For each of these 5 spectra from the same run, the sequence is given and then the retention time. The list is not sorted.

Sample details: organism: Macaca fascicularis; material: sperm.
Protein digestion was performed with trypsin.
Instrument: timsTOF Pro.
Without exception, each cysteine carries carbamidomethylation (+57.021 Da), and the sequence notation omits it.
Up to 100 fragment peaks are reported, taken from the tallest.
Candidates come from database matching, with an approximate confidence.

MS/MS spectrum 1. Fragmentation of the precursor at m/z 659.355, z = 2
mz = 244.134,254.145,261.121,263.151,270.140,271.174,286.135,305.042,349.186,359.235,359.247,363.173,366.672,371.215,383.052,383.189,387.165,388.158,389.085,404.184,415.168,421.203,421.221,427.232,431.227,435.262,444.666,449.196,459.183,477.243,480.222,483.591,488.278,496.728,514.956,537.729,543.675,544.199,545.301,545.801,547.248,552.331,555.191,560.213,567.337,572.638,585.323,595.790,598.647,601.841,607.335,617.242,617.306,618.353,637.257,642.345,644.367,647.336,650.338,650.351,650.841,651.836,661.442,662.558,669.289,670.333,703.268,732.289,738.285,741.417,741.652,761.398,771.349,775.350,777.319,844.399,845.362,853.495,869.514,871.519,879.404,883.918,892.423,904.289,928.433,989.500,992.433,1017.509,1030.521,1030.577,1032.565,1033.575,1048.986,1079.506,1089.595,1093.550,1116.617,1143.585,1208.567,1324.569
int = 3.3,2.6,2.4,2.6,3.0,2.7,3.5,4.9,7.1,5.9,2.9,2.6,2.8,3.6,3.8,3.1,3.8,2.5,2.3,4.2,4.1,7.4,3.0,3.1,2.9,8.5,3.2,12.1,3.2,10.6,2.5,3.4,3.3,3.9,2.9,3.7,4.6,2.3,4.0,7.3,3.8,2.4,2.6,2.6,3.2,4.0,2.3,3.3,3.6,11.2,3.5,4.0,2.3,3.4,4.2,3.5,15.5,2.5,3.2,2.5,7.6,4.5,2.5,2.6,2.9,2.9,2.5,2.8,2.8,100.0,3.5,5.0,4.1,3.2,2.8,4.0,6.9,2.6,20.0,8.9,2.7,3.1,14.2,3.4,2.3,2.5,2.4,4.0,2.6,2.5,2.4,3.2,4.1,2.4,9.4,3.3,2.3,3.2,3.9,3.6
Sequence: DLGYKPGVEAIR 99%
Interpreted peaks: y3 = 359.235, y4 = 488.278, y6 = 644.367, y7 = 741.417, y7²⁺ = 371.215, y8 = 869.514, y8²⁺ = 435.262, y9 = 1032.565, y10 = 1089.595, y10²⁺ = 545.301, y11²⁺ = 601.841, b3 = 286.135, b4 = 449.196, b10 = 1030.521, b11 = 1143.585, y2-NH3 = 271.174, a4 = 421.203, precursor-H2O²⁺ = 650.351, precursor-NH3²⁺ = 650.841, GYK internal = 349.186, PGVE internal = 383.189
RT (min): 46.7

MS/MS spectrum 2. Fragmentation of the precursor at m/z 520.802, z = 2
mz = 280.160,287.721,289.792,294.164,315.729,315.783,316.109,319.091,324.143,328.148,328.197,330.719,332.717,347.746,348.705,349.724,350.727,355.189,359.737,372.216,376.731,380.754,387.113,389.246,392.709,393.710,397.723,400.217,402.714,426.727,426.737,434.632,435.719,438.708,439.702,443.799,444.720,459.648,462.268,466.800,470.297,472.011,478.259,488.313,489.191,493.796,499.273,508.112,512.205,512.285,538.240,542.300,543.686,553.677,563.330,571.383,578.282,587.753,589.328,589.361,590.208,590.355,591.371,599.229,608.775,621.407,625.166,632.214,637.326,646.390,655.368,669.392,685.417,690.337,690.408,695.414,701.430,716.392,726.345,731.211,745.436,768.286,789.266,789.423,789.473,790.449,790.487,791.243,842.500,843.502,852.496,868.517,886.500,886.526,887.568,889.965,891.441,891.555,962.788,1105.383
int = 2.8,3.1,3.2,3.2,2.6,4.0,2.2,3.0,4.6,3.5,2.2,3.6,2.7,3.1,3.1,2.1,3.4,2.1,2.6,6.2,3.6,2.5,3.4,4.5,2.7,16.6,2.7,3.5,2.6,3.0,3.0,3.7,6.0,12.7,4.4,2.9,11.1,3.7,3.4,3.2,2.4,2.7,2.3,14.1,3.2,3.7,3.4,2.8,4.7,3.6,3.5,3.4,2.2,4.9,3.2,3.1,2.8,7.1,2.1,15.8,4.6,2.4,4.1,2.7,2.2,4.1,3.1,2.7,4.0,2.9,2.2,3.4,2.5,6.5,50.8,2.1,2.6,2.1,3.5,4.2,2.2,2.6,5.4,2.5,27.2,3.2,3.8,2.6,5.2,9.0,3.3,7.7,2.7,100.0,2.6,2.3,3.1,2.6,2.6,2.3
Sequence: GPPVTTVLTR 99%
Interpreted peaks: y3 = 389.246, y4 = 488.313, y5 = 589.361, y6 = 690.408, y7 = 789.473, y8 = 886.526, y3-NH3 = 372.216, y8-H2O = 868.517, precursor-NH3²⁺ = 512.285
RT (min): 74.6

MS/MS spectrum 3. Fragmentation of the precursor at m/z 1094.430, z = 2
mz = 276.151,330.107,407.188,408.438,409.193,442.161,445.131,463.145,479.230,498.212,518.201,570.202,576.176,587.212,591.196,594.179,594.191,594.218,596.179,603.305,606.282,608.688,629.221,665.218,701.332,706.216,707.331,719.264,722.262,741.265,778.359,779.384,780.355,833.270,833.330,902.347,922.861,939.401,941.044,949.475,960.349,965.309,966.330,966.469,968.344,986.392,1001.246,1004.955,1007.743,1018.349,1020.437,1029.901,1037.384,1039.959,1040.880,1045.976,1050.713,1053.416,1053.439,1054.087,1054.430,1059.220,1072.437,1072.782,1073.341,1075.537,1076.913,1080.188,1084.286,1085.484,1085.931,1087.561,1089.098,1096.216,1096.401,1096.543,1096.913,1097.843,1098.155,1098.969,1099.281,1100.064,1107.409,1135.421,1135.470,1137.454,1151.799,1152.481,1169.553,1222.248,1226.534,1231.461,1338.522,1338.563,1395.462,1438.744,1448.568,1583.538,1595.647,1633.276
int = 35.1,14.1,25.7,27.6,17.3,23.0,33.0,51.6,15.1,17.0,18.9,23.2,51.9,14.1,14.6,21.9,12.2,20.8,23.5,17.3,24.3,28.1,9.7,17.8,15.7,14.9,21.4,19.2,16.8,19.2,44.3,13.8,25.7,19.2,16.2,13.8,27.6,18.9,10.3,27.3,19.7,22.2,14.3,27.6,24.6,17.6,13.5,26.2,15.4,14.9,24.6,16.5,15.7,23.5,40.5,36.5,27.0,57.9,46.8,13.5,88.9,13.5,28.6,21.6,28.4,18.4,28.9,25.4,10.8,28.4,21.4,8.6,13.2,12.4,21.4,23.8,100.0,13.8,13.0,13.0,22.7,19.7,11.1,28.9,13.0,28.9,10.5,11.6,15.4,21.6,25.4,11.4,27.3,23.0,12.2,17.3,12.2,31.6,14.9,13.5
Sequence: MSEDMQQDAVDCATQAMEK 99%
Interpreted peaks: y2 = 276.151, y3 = 407.188, y5 = 606.282, y6 = 707.331, y7 = 778.359, y9 = 1053.439, y10 = 1152.481, y12 = 1338.563, b4 = 463.145, b5 = 594.191, b6 = 722.262, b8 = 965.309, b10 = 1135.421, y9-H2O²⁺ = 518.201, y10-NH3 = 1135.470, b3-H2O = 330.107, b4-H2O = 445.131, b5-H2O = 576.176, b7-NH3 = 833.270, b9-H2O = 1018.349, precursor-NH3²⁺ = 1085.931
RT (min): 39.6

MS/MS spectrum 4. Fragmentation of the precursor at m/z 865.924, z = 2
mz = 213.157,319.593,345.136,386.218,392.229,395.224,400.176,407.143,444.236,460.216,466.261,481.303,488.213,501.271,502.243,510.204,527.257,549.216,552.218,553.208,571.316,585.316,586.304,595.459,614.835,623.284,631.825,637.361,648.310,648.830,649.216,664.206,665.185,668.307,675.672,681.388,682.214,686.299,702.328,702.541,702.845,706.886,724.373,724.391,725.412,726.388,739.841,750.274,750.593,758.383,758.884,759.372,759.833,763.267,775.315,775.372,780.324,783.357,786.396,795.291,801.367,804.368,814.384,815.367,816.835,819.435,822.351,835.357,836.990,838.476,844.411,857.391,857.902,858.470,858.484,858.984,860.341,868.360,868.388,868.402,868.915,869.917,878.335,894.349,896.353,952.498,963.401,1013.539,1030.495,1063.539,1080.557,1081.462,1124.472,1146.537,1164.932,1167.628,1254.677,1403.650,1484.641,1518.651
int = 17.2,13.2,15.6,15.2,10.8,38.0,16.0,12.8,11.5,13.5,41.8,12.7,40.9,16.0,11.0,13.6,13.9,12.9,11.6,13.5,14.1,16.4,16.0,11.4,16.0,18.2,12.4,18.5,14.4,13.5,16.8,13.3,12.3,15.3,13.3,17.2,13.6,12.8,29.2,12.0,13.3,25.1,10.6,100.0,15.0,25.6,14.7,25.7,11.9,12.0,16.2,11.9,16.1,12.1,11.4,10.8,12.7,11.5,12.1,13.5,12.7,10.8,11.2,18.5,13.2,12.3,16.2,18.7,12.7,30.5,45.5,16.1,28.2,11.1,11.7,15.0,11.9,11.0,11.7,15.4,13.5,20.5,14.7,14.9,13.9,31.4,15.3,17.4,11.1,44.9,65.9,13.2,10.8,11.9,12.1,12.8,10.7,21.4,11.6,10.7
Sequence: LVDCYQDISK(carb)AFTK 90%
Interpreted peaks: y3 = 395.224, y4 = 466.261, y5 = 637.361, y6 = 724.391, y8 = 952.498, y9 = 1080.557, y11 = 1403.650, y11²⁺ = 702.328, y12²⁺ = 759.833, b2 = 213.157, b4 = 488.213, b7 = 894.349, y9-NH3 = 1063.539, a4 = 460.216
RT (min): 47.7

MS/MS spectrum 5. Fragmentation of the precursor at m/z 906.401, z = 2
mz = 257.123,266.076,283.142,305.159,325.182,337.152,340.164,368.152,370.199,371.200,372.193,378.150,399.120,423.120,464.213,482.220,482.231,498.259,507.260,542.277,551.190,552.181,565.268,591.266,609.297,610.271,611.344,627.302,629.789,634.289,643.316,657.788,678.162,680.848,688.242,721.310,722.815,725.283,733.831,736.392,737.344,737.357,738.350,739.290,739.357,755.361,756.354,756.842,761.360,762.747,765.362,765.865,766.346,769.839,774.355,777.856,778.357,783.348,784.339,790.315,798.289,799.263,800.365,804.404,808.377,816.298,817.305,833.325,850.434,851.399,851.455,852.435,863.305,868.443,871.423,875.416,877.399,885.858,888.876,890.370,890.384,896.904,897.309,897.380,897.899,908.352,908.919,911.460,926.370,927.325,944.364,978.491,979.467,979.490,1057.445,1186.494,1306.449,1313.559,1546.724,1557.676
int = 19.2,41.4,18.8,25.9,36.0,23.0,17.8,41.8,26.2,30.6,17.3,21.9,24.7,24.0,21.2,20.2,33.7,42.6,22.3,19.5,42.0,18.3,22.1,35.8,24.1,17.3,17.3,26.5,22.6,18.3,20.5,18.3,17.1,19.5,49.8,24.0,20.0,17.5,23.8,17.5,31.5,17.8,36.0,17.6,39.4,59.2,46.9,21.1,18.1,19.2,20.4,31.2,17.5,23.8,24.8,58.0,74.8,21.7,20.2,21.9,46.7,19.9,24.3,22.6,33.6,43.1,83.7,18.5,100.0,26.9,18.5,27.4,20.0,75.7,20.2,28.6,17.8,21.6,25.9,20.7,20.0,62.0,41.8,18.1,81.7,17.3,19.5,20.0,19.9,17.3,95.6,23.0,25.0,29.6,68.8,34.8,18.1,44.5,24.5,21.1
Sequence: EQLQQQLQQHGPMSC 99%
Interpreted peaks: y2 = 266.076, y5 = 551.190, y6 = 688.242, y7 = 816.298, y8 = 944.364, y9 = 1057.445, y11 = 1313.559, y12²⁺ = 721.310, y13²⁺ = 777.856, b5 = 627.302, b6 = 755.361, b7 = 868.443, b13 = 1546.724, y7-H2O = 798.289, y8-NH3 = 927.325, b4-NH3 = 482.220, b5-H2O = 609.297, b5-NH3 = 610.271, b6-H2O = 737.357, b7-H2O = 850.434, b8-H2O = 978.491, b8-NH3 = 979.467, b13-NH3²⁺ = 765.362, b14-H2O²⁺ = 808.377, precursor-NH3²⁺ = 897.899, QLQQ internal = 498.259, LQQH internal = 507.260, b13-NH3²⁺ M+1 = 765.865, y13²⁺ M+1 = 778.357
RT (min): 24.5